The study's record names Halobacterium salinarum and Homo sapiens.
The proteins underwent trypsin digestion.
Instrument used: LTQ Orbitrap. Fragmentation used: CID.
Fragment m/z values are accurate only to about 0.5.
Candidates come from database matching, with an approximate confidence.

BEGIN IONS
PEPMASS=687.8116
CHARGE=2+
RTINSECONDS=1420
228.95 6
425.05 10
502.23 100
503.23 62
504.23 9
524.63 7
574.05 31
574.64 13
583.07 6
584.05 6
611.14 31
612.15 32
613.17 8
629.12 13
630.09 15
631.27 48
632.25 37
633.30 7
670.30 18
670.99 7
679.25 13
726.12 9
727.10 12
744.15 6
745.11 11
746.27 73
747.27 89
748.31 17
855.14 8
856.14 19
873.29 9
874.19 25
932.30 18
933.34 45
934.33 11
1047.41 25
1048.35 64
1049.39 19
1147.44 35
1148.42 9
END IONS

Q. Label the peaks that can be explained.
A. 502.23 is y4 | 631.27 is y5 +E | 746.27 is y6 +D | 932.30 is y7 +W | 1047.41 is y8 +D | 524.63 is y8++ | 574.05 is y9++ +V | 228.95 is b2 +EV | 629.12 is b5 +VDW | 744.15 is b6 +D | 873.29 is b7 +E | 425.05 is b4-H2O

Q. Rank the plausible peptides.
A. EVVDWDEPTER 0.99

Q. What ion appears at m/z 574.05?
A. The peak at m/z 574.05 is y9++: the last 9 residues (VDWDEPTER), charge 2+.

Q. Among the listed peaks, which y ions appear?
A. y4, y5, y6, y7, y8 and y9.

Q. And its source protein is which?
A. Superoxide dismutase [Mn] 1 (sod1, P09737, Halobacterium salinarum), residues 181 to 191.

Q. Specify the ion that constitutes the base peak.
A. mz=502.23; ion=y4; description=the last 4 residues (PTER), charge 1+